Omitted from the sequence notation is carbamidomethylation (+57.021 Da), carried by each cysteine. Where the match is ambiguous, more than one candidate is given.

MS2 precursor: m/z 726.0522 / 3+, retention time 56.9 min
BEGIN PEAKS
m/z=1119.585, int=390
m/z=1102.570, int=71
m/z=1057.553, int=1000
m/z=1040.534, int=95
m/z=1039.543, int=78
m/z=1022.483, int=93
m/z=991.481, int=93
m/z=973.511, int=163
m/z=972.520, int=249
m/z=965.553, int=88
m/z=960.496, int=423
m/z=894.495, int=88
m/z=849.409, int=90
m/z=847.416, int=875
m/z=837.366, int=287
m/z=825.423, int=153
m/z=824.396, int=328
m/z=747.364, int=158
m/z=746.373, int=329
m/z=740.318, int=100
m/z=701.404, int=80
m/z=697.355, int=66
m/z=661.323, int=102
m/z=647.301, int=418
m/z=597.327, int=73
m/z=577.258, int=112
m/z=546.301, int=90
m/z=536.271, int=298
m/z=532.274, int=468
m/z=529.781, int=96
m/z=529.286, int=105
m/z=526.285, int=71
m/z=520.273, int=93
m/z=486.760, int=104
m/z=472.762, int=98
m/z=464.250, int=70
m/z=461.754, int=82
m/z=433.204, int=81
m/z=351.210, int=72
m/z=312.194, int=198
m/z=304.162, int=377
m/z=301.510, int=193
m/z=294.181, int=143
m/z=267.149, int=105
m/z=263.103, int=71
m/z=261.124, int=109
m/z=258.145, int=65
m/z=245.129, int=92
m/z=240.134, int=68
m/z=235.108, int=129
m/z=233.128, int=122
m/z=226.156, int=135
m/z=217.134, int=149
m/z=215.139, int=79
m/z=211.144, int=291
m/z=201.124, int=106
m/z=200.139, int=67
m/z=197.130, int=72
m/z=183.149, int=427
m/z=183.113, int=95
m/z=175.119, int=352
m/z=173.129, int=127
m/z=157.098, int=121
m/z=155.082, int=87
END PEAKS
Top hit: KPKDQLDFFPLTVDVEER [50%]; KPKENLDFFPLTVDVEER [40%]
More than one sequence is compatible with the scan.
Neutral mass: 2175.135 Da
Interpreted peaks, taking the likeliest candidate: 173.129 is TV-CO internal, 175.119 is y1, 183.113 is TV-H2O internal, 183.149 is PL-CO internal, 197.130 is LT-H2O internal, 201.124 is TV internal, 211.144 is PL internal, 215.139 is LT internal, 217.134 is FP-CO internal, 226.156 is b2, 235.108 is DF-CO internal, 245.129 is FP internal, 263.103 is DF internal, 294.181 is PLT-H2O internal, 304.162 is y2, 312.194 is PLT internal, 433.204 is y3, 486.760 is b8 2+, 520.273 is y9-H2O 2+, 526.285 is PLTVD internal, 529.286 is y9 2+, 532.274 is y4, 647.301 is y5, 697.355 is PKDQLD internal, 746.373 is y6, 847.416 is y7, 960.496 is y8, 972.520 is b8, 1039.543 is y9-H2O, 1040.534 is y9-NH3, 1057.553 is y9, 1102.570 is b9-NH3, 1119.585 is b9

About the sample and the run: Organism: Streptomyces peucetius subsp. caesius. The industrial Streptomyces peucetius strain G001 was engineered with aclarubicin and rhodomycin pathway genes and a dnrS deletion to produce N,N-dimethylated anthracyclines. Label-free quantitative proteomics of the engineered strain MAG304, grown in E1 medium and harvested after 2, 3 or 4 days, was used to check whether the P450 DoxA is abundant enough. The enzyme used for digestion was trypsin. The instrument was Q Exactive HF, and the fragmentation method was HCD.